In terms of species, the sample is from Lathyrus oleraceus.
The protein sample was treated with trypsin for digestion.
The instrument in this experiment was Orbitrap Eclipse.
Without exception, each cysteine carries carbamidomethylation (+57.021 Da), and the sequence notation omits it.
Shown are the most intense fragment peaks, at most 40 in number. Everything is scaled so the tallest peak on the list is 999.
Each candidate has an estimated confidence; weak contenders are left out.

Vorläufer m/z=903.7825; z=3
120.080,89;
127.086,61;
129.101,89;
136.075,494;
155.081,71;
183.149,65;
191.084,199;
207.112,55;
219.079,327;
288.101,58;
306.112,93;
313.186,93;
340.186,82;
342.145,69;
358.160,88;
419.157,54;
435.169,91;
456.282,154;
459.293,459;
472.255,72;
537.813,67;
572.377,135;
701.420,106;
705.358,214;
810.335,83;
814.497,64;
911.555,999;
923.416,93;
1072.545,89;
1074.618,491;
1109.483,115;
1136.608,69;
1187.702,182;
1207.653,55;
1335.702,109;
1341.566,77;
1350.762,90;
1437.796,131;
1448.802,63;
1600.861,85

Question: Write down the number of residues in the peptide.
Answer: 23 amino acid residues.

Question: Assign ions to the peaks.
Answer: 120.080 = imm F, 129.101 = y1-H2O, 136.075 = imm Y, 155.081 = b2-CH4SO, 191.084 = a2, 219.079 = b2, 288.101 = b3-H2O, 306.112 = b3, 313.186 = int. PSK, 340.186 = int. PLE, 358.160 = int. IDE, 435.169 = b4-H2O, 456.282 = y8²⁺, 459.293 = y4, 537.813 = y9²⁺, 572.377 = y5, 701.420 = y6, 810.335 = b7, 814.497 = y7, 911.555 = y8, 923.416 = b8, 1072.545 = y18²⁺, 1074.618 = y9, 1109.483 = b10, 1187.702 = y10, 1341.566 = b12-H2O, 1350.762 = y11, 1437.796 = y12, 1600.861 = y13

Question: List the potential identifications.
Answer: M[Oxidation]ASFIDEIN[Deamidated]AYSYLYPLELPSKK (confidence 0.95)

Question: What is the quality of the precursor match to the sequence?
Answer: With a calculated m/z of 903.7838, the error comes to -1.4 ppm.

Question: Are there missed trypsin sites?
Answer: The count is 1, after K22.